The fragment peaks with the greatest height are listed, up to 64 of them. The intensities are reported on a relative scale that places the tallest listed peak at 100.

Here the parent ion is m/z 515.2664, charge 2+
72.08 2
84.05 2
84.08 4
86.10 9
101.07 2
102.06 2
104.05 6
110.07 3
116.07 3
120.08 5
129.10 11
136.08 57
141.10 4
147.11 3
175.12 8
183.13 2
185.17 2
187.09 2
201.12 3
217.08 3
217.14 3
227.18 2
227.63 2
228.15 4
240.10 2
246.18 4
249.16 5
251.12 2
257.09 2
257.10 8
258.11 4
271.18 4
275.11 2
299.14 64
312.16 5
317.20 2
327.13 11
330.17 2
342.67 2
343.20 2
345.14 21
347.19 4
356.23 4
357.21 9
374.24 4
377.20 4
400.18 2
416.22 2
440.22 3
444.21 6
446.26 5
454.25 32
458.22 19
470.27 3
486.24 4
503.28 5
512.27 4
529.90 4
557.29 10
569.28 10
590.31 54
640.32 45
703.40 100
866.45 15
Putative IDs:
1. YYLSEQVK, near certain
Formula: C48H72N10O15
Calculated mass: 1028.5179 Da
Precursor error: +0.4 ppm
Matched intensity: 68%
Protein: Ferritin heavy chain (Fth1, P09528)
Protein positions: 137-144
Organism: Mus musculus
Precursor neutral mass: 1028.518 Da
Peptide ends: one end was not made by the enzyme
Residues the ladder does not order: none
Explained peaks:
- 147.11: y1
- 246.18: y2
- 374.24: y3
- 503.28: y4
- 590.31: y5
- 703.40: y6
- 866.45: y7
- 327.13: b2
- 440.22: b3
- 129.10: y1-H2O
- 356.23: y3-H2O
- 357.21: y3-NH3
- 343.20: y6-H2O++
- 299.14: a2
- 201.12: int. LS
- 217.08: int. SE
- 240.10: int. EQ-H2O
- 258.11: int. EQ
- 312.16: int. LSE-H2O
- 330.17: int. LSE
- 345.14: int. SEQ
- 444.21: int. SEQV
- 458.22: int. LSEQ
- 72.08: Imm-V
- 84.08: Imm-K-NH3
- 86.10: Imm-L/I
- 101.07: Imm-Q
- 102.06: Imm-E
- 136.08: Imm-Y

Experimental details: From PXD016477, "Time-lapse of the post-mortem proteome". Source species: Mus musculus. Sample details: strain: CBB6F1; material: mandible (dentary); genotype: wild type; treatment: post-mortem at 21 °C; time: 24 h post-mortem. Enzyme used for proteolysis: trypsin. Spectrometer: Q Exactive.